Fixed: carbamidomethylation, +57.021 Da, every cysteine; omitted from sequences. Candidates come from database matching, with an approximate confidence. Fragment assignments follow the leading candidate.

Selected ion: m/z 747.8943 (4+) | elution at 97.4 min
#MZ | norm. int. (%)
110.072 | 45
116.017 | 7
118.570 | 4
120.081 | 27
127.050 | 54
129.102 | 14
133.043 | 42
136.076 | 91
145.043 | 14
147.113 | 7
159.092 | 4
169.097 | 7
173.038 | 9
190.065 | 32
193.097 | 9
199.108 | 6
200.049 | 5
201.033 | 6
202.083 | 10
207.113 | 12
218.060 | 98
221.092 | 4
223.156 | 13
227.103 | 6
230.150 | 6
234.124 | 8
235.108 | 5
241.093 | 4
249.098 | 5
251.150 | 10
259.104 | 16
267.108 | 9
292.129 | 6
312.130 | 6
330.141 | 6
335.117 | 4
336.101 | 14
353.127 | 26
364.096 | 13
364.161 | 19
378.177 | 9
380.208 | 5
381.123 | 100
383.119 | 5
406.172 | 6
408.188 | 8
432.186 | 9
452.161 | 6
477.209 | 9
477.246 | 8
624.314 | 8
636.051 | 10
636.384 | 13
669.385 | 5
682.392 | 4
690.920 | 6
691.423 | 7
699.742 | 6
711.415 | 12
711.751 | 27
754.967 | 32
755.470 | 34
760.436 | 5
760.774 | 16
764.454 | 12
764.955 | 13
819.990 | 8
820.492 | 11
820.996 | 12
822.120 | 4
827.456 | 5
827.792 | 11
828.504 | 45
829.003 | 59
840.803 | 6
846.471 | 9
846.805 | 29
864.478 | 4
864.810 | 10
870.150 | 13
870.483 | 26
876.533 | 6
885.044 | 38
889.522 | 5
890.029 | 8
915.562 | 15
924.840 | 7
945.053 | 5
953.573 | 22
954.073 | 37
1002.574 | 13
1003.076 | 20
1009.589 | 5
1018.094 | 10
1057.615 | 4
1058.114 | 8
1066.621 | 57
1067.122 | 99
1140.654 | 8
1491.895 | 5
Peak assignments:
- 110.072: immonium H
- 120.081: immonium F
- 129.102: y1-H2O
- 133.043: a1
- 136.076: immonium Y
- 147.113: y1
- 169.097: int(PA)
- 190.065: a2
- 193.097: int(GY-CO)
- 199.108: int(PE-CO)
- 200.049: b2-H2O
- 202.083: int(SN)
- 207.113: int(YA-CO)
- 218.060: b2
- 221.092: int(GY)
- 223.156: int(HI-CO)
- 227.103: int(PE)
- 230.150: y2-H2O
- 235.108: int(YA)
- 241.093: int(GSN-H2O)
- 249.098: int(EH-H2O)
- 251.150: int(HI)
- 259.104: int(GSN)
- 267.108: int(EH)
- 292.129: int(GYA)
- 330.141: int(AGSN)
- 353.127: a3
- 364.161: int(PEH)
- 381.123: b3
- 406.172: int(GSNF)
- 452.161: b4
- 477.246: int(PEHI)
- 624.314: int(PEHIF)
- 636.051: y17+++
- 636.384: y17+++ isotope
- 711.415: y19+++
- 711.751: y19+++ isotope
- 754.967: y14++
- 755.470: y14++ isotope
- 760.436: y20+++
- 819.990: y15-NH3++
- 820.492: y15-NH3++ isotope
- 820.996: y15-NH3++ 2nd isotope
- 827.456: y22+++
- 827.792: y22+++ isotope
- 828.504: y15++
- 829.003: y15++ isotope
- 846.471: y23+++
- 870.150: y24+++
- 870.483: y24+++ isotope
- 876.533: y16-NH3++
- 885.044: y16++
- 915.562: y8
- 945.053: y17-NH3++
- 953.573: y17++
- 954.073: y17++ isotope
- 1009.589: y18-NH3++
- 1018.094: y18++
- 1057.615: y19-H2O++
- 1058.114: y19-NH3++
- 1066.621: y19++
- 1067.122: y19++ isotope
- 1491.895: y14-NH3
Best candidate: CGYAGSNFPEHIFPALVGRPIIRSTTK, probability 99%
PTMs: only the fixed ones
Monoisotopic mass: 2987.5440 Da
Intensity explained: 78%
Cleavages seen: 13 of 26
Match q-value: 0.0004
Observed mass: 2987.548 Da
Stretches of unproven order: C1-G2, S6-N7, P14-R19, P20-T26

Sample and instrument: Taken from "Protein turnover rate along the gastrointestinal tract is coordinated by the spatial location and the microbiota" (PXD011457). The biological material was derived from Mus musculus. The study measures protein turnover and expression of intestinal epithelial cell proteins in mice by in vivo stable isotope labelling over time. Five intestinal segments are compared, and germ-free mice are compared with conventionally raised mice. Sample conditions: fraction: SAX fraction pH 3. The sample was digested using trypsin. The spectra were recorded with HCD fragmentation.